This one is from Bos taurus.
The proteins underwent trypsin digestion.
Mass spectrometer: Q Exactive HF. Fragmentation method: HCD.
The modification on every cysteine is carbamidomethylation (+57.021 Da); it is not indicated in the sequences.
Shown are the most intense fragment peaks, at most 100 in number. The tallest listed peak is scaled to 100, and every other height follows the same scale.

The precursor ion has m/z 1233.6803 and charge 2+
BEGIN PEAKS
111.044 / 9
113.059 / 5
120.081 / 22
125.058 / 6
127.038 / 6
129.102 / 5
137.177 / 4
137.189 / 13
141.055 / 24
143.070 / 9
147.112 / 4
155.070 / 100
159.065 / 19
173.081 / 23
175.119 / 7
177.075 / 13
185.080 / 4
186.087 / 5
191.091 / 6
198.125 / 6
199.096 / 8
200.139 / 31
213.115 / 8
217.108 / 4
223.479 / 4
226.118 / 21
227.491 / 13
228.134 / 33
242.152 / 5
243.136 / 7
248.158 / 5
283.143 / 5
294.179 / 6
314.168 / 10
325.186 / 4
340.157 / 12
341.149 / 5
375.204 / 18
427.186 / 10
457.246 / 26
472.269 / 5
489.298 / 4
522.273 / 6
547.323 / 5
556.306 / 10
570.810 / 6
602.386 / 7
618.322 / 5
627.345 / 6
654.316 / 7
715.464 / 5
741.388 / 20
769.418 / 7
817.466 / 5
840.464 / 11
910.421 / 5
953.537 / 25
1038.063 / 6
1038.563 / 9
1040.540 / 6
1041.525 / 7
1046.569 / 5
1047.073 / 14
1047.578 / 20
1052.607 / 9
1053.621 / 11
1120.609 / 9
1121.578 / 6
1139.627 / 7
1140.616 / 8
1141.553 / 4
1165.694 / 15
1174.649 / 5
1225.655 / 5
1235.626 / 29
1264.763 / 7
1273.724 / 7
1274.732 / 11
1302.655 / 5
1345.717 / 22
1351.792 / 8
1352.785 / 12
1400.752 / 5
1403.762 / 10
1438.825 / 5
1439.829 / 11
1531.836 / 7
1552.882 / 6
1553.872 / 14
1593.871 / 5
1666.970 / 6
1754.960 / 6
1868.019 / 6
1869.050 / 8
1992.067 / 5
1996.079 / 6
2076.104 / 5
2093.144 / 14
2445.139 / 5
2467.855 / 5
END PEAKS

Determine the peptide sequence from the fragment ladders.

Taking the precursor at m/z 1233.6803 with its charge of 2+, we get a neutral mass of 2465.346 Da.

Reading from the C-terminal end, the y series starts at water plus a proton (19.018):
y1 147.112: +128.094 = K
y2 294.179: +147.067 = F
y3 457.246: +163.067 = Y
y4 556.306: +99.060 = V
y5 627.345: +71.039 = A
y6 741.388: +114.043 = N
y7 840.464: +99.076 = V
y8 953.537: +113.073 = L/I
y9 1052.607: +99.070 = V
y10 1165.694: +113.087 = L/I
y11 1264.763: +99.069 = V
y12 1351.792: +87.029 = S
y13 1438.825: +87.033 = S
y14 1552.882: +114.057 = N
Delta (MH+ - last y): 913.47 = a gap, left open

Stepping through the b ions from the N-terminus, beginning from a proton (1.007):
b2 228.134: +227.127 = a gap that fits A + R, or L/I + N, or Q + V (order open)
b3 375.204: +147.070 = F

From b 375.204, y 1552.882 and the neutral mass: 539.27 = a gap, left open

The steps fix <227.127>F<539.27>NSSVLVLVNAVYFK, where a mass stands for residues that they leave open. L stands for leucine or isoleucine, which have the same mass.

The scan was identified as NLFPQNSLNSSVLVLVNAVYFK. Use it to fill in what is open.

227.127 = NL (calculated 227.127)
539.27 = PQNSL (calculated 539.270)
The peptide's calculated mass is 2465.332 Da.

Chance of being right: 99%
Labelled peaks: 120.081: imm(F) | 129.102: y1-H2O | 147.112: y1 | 200.139: a2 | 228.134: b2 | 294.179: y2 | 375.204: b3 | 457.246: y3 | 556.306: y4 | 627.345: y5 | 654.316: internal-PQNSLN | 741.388: y6 | 840.464: y7 | 953.537: y8 | 1038.063: y19-NH3^2 | 1038.563: y19-NH3^2 isotope | 1046.569: y19^2 | 1052.607: y9 | 1165.694: y10 | 1264.763: y11 | 1351.792: y12 | 1352.785: y12 isotope | 1438.825: y13 | 1552.882: y14 | 1992.067: b19-H2O